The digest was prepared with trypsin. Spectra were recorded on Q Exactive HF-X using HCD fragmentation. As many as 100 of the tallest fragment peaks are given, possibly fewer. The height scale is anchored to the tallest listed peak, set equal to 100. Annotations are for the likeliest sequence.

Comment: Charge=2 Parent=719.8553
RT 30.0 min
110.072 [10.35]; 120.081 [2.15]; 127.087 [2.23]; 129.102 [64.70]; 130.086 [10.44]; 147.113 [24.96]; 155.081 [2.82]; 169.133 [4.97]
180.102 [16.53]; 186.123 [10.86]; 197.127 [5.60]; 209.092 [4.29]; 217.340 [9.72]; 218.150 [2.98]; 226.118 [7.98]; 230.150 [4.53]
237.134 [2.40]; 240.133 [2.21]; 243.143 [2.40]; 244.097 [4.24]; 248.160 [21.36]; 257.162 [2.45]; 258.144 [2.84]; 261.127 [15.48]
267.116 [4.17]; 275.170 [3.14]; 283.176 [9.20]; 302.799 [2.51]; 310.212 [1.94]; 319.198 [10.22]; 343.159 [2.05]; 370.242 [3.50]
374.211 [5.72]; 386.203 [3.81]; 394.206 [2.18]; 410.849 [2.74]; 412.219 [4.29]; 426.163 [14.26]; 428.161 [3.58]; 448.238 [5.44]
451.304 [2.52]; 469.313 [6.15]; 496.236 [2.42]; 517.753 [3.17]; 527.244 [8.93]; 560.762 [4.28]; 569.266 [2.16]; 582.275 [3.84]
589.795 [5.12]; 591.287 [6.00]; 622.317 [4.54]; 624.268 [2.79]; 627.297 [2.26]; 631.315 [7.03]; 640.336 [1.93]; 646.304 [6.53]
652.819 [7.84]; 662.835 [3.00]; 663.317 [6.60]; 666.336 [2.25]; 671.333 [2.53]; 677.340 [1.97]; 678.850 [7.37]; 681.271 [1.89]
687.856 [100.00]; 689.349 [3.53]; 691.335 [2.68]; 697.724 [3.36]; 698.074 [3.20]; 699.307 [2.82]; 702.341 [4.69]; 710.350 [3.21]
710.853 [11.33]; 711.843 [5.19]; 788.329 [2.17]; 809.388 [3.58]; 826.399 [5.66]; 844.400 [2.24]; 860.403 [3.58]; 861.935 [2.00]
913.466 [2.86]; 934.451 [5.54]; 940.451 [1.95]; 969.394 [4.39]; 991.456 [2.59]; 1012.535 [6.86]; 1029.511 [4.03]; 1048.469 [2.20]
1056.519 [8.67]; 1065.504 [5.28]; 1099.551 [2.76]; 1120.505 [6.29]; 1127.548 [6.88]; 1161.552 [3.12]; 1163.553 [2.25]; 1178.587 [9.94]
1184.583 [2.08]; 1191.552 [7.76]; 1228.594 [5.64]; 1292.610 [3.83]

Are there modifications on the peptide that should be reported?
Yes. What should be reported: oxidation on M2.

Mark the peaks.
129.102 y1-H2O, 130.086 y1-NH3, 147.113 y1, 197.127 b2-CH4SO, 230.150 y2-H2O, 248.160 y2, 261.127 b2, 310.212 b3-CH4SO, 319.198 y3, 374.211 b3, 448.238 y4, 496.236 b8²⁺, 560.762 b9²⁺, 589.795 y10²⁺, 631.315 y11-CH4SO²⁺, 663.317 y11²⁺, 687.856 prec-CH4SO²⁺, 691.335 y6, 710.853 prec-H2O²⁺, 934.451 y8, 991.456 b8, 1048.469 y9-NH3, 1056.519 b9-CH4SO, 1065.504 y9, 1120.505 b9, 1127.548 b10-CH4SO, 1161.552 y10-NH3, 1163.553 a10, 1178.587 y10, 1191.552 b10, 1228.594 b11-CH4SO, 1292.610 b11

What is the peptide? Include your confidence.
LM(ox)LMSRNEEATK (prob. 99%)